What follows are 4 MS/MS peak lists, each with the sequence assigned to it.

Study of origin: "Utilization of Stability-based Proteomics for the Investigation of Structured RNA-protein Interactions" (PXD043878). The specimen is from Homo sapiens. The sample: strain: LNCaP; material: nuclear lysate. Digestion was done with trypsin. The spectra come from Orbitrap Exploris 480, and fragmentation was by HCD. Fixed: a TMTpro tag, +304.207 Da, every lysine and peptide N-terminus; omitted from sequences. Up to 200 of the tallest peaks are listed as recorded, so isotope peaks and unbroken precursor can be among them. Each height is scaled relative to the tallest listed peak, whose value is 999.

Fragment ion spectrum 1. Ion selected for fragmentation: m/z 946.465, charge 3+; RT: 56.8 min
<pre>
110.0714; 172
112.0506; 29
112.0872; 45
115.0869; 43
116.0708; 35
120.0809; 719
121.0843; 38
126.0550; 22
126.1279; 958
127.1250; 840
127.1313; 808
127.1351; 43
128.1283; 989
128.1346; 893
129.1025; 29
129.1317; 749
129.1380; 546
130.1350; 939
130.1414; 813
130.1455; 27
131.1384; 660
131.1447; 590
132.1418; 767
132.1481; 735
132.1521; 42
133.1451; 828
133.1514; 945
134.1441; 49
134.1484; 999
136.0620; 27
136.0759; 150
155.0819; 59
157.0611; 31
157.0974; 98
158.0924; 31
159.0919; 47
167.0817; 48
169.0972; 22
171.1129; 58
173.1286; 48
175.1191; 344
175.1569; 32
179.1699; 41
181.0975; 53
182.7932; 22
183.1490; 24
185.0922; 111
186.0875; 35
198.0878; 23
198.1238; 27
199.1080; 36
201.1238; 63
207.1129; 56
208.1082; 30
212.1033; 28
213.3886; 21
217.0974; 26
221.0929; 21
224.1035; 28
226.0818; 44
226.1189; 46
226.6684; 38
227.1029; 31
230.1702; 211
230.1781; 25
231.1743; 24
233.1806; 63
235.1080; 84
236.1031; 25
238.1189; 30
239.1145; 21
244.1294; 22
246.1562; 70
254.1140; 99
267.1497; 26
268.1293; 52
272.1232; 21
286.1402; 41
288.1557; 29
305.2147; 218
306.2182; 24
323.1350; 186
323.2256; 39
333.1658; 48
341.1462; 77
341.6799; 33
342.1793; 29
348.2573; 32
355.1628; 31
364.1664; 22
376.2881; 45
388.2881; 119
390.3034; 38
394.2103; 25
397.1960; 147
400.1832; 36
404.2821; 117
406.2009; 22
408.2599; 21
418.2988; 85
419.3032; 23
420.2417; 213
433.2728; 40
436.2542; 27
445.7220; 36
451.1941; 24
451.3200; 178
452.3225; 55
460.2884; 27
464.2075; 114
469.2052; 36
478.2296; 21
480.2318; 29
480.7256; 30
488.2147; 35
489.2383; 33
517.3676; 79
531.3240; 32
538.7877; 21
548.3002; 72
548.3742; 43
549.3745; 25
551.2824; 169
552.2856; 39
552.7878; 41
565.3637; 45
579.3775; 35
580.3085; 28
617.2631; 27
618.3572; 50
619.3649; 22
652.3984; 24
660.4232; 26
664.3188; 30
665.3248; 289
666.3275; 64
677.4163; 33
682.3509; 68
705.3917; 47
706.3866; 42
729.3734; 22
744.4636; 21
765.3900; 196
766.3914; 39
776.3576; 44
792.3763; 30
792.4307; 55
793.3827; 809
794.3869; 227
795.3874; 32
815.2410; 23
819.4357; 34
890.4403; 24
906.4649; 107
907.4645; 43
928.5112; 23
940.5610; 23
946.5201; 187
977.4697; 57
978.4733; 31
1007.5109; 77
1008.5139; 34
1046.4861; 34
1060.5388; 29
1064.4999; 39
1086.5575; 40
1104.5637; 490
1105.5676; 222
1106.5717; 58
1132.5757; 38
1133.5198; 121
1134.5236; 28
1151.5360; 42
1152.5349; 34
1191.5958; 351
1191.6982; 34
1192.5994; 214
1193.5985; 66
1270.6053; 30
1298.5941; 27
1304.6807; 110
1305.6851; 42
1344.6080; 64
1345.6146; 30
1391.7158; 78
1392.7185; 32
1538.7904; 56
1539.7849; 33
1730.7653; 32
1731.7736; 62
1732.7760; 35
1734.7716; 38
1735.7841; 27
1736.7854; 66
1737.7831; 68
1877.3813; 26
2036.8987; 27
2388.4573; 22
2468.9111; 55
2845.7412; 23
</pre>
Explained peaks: 175.12 y1; 246.16 y2; 460.29 y4; 531.32 y5; 618.36 y6; 705.39 y7; 819.44 y8; 906.46 y9; 1007.51 y10; 1104.56 y11; 552.79 y11++; 1191.60 y12; 1304.68 y13; 1391.72 y14; 1538.79 y15; 420.24 b1; 551.28 b2; 665.32 b3; 793.38 b4; 890.44 b5; 977.47 b6; 1064.50 b7; 1151.54 b8; 1298.59 b9; 158.09 y1-NH3; 1086.56 y11-H2O; 776.36 b4-NH3; 1046.49 b7-H2O; 1133.52 b8-H2O; 765.39 a4; 1270.61 a9; 157.10 internal-PS-CO; 167.08 internal-PS-H2O; 171.11 internal-PT-CO; 173.13 internal-SI-CO; 181.10 internal-PT-H2O; 185.09 internal-PS; 198.12 internal-QP-CO; 199.11 internal-PT; 201.12 internal-SI; 207.11 internal-SF-CO; 217.10 internal-SF-H2O; 226.12 internal-QP; 235.11 internal-SF; 254.11 internal-PSS-H2O; 268.13 internal-SPT-H2O; 272.12 internal-PSS; 286.14 internal-SPT; 288.16 internal-SIS; 400.18 internal-QPSS; 469.21 internal-SSFF; 112.09 immonium R-NH3; 120.08 immonium F; 305.21 cleaved tag; 126.13 reporter ion; 127.13 reporter ion; 127.13 reporter ion; 127.14 reporter ion; 128.13 reporter ion; 128.13 reporter ion; 129.13 reporter ion; 129.14 reporter ion; 130.14 reporter ion; 130.14 reporter ion; 130.15 reporter ion; 131.14 reporter ion; 131.14 reporter ion; 132.14 reporter ion; 132.15 reporter ion; 132.15 reporter ion; 133.15 reporter ion; 133.15 reporter ion; 134.14 reporter ion; 134.15 reporter ion; 121.08 immonium F isotope; 306.22 cleaved tag isotope; 552.29 b2 isotope; 619.36 y6 isotope; 666.33 b3 isotope; 766.39 a4 isotope; 794.39 b4 isotope; 795.39 b4 2nd isotope; 907.46 y9 isotope; 978.47 b6 isotope; 1008.51 y10 isotope; 1105.57 y11 isotope; 1106.57 y11 2nd isotope; 1134.52 b8-H2O isotope; 1152.53 b8 isotope; 1192.60 y12 isotope; 1193.60 y12 2nd isotope; 1305.69 y13 isotope; 1392.72 y14 isotope; 1539.78 y15 isotope
Putative IDs:
1. DMNQPSSSFFSISPTSNSSATIAR selected as M+1 | confident, 99%
From protein: Double-stranded RNA-binding protein Staufen homolog 2 (STAU2, Q9NUL3)
Order taken from the database: T21-I22

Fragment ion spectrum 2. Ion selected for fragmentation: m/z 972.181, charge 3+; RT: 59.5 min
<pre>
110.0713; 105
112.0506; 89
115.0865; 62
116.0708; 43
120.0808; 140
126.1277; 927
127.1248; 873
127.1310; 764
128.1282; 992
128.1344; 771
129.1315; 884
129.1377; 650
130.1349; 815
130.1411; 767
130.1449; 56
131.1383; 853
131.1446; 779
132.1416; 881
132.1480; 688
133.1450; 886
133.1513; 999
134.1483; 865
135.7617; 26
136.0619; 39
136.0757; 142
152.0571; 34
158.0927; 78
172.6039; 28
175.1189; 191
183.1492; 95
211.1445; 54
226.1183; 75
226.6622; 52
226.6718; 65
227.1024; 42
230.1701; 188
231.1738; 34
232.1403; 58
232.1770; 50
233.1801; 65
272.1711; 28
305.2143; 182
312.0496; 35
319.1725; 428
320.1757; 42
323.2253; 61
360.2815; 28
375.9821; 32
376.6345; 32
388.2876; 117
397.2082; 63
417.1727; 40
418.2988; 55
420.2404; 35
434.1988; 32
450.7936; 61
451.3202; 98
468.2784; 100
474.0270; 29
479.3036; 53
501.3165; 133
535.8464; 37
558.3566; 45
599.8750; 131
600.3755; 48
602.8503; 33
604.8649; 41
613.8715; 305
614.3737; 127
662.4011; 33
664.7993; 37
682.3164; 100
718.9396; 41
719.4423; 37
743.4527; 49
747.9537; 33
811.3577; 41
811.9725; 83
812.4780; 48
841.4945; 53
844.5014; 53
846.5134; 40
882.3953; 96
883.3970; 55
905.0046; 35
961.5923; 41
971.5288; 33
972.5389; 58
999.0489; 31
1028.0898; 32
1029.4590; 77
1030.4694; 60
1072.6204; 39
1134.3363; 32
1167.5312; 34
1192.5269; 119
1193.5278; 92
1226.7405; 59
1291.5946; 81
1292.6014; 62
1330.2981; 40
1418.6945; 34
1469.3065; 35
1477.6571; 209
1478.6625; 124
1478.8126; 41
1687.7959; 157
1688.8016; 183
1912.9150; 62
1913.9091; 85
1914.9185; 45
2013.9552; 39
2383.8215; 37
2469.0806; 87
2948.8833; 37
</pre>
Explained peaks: 175.12 y1; 232.14 y2; 319.17 y3; 434.20 y4; 682.32 y6; 811.36 y7; 882.40 y8; 1029.46 y9; 1192.53 y10; 1291.59 y11; 1477.66 y13; 1687.80 y15; 1912.92 y17; 2013.96 y18; 468.28 b1; 450.79 b2++; 501.32 b3++; 1226.74 b5; 613.87 b5++; 662.40 b6++; 718.94 b7++; 811.97 b9++; 158.09 y1-NH3; 417.17 y4-NH3; 604.86 b5-H2O++; 183.15 internal-PI-CO; 211.14 internal-PI; 226.12 internal-PQ; 397.21 internal-PIGE; 120.08 immonium F; 136.08 immonium Y; 305.21 cleaved tag; 126.13 reporter ion; 127.12 reporter ion; 127.13 reporter ion; 128.13 reporter ion; 128.13 reporter ion; 129.13 reporter ion; 129.14 reporter ion; 130.13 reporter ion; 130.14 reporter ion; 130.14 reporter ion; 131.14 reporter ion; 131.14 reporter ion; 132.14 reporter ion; 132.15 reporter ion; 133.15 reporter ion; 133.15 reporter ion; 134.15 reporter ion; 320.18 y3 isotope; 614.37 b5++ isotope; 719.44 b7++ isotope; 812.48 b9++ isotope; 883.40 y8 isotope; 1030.47 y9 isotope; 1193.53 y10 isotope; 1292.60 y11 isotope; 1478.66 y13 isotope; 1688.80 y15 isotope; 1913.91 y17 isotope; 1914.92 y17 2nd isotope
Putative IDs:
1. YKTPQPIGEVYFAETFDSGR selected as M+1 | confident, 99%
From protein: Calmegin (CLGN, O14967)
Order taken from the database: P4-Q5, G8-E9, T15-F16

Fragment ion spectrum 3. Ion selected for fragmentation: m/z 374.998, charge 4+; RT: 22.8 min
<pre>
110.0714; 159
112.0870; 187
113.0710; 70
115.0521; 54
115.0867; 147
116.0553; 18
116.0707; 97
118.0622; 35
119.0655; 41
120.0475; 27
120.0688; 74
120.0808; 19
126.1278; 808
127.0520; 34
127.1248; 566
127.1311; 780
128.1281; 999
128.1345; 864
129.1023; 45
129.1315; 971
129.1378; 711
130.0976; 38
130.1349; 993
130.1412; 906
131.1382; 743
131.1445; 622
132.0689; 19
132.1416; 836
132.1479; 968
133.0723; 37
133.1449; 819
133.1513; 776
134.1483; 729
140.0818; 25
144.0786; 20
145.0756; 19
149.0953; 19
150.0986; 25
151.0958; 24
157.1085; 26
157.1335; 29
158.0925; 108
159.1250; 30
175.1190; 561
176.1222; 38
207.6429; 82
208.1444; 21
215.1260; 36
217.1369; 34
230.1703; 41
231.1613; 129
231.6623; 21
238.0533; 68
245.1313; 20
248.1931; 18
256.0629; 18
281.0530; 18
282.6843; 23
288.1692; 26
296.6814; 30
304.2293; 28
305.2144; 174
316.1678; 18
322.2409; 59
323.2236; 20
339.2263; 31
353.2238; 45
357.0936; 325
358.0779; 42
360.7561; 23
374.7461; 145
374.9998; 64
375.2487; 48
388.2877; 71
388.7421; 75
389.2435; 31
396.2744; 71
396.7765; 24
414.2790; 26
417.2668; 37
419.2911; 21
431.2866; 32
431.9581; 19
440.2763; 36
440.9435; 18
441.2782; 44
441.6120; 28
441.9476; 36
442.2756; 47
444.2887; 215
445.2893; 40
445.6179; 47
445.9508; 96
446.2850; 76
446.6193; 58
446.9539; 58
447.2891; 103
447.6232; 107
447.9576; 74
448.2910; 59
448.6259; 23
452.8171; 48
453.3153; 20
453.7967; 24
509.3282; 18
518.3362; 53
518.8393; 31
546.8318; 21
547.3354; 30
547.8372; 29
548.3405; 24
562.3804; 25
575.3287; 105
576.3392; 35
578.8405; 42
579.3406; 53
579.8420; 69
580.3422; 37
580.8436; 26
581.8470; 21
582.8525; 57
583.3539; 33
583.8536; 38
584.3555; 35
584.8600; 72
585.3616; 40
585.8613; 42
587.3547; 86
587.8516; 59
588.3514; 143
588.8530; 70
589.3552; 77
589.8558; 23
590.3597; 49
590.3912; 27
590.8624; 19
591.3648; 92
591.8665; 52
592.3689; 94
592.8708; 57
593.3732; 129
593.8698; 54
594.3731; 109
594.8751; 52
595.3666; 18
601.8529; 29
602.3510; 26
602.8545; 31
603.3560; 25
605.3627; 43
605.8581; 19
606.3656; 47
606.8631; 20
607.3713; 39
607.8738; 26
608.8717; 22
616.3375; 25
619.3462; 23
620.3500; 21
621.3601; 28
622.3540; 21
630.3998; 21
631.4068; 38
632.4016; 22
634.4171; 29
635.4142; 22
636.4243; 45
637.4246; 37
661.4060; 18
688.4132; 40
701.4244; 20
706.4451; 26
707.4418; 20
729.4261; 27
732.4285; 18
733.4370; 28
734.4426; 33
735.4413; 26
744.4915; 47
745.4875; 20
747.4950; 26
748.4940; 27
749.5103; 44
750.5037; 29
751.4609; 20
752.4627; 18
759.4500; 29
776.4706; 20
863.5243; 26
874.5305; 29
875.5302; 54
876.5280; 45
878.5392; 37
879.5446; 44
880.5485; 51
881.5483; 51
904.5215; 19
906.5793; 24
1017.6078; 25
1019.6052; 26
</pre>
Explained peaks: 175.12 y1; 360.76 y3++; 396.27 y4++; 452.82 y5++; 518.34 y6++; 231.16 b1++; 296.68 b2++; 353.22 b3++; 776.47 b4; 388.74 b4++; 157.11 y1-H2O; 158.09 y1-NH3; 590.39 y2-NH3; 575.33 b2-NH3; 288.17 b2-NH3++; 688.41 b3-NH3; 759.45 b4-NH3; 374.75 precursor++++; 748.49 precursor++; 316.17 internal-MLA; 112.09 immonium R-NH3; 305.21 cleaved tag; 126.13 reporter ion; 127.12 reporter ion; 127.13 reporter ion; 128.13 reporter ion; 128.13 reporter ion; 129.13 reporter ion; 129.14 reporter ion; 130.13 reporter ion; 130.14 reporter ion; 131.14 reporter ion; 131.14 reporter ion; 132.14 reporter ion; 132.15 reporter ion; 133.14 reporter ion; 133.15 reporter ion; 134.15 reporter ion; 176.12 y1 isotope; 231.66 b1++ isotope; 375.00 precursor++++ isotope; 375.25 precursor++++ 2nd isotope; 389.24 b4++ isotope; 396.78 y4++ isotope; 453.32 y5++ isotope; 518.84 y6++ isotope
Putative IDs:
1. RMLAIKR selected as M+1 | confident, 99%
Order taken from the database: I5-K6

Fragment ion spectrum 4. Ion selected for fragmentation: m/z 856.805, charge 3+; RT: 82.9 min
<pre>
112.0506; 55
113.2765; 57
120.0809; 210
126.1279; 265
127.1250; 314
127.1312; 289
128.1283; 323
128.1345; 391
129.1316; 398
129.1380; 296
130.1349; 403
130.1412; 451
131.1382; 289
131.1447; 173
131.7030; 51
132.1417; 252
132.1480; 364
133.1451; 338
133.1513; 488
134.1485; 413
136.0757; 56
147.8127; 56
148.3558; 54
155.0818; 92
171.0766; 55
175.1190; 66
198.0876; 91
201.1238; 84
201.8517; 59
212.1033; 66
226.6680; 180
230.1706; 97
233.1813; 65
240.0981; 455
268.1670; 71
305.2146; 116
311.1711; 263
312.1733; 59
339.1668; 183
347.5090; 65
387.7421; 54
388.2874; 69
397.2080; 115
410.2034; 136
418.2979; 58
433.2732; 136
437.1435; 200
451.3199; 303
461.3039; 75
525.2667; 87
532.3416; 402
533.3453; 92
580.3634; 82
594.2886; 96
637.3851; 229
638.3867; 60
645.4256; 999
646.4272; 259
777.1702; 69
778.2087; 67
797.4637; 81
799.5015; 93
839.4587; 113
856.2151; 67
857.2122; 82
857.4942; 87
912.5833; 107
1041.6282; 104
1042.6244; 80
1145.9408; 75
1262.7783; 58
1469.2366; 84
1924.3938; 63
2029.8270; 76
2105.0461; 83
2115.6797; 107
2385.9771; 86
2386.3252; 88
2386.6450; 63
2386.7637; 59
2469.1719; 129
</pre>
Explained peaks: 451.32 y1; 580.36 y2; 637.39 y3; 839.46 y5; 433.27 b1; 532.34 b2; 645.43 b3; 799.50 b5; 912.58 b6; 1041.63 b7; 268.17 internal-IPG; 397.21 internal-PGLE; 525.27 internal-PGLEQ; 305.21 cleaved tag; 126.13 reporter ion; 127.13 reporter ion; 127.13 reporter ion; 128.13 reporter ion; 128.13 reporter ion; 129.13 reporter ion; 129.14 reporter ion; 130.13 reporter ion; 130.14 reporter ion; 131.14 reporter ion; 131.14 reporter ion; 132.14 reporter ion; 132.15 reporter ion; 133.15 reporter ion; 133.15 reporter ion; 134.15 reporter ion; 533.35 b2 isotope; 638.39 y3 isotope; 646.43 b3 isotope; 1042.62 b7 isotope
Putative IDs:
1. QVIPGLEQSLLDMCVGEK selected as M+1 | confident, 98%
From protein: Peptidyl-prolyl cis-trans isomerase FKBP11 (FKBP11, Q9NYL4)
Order taken from the database: P4-G5, Q8-M13, C14-V15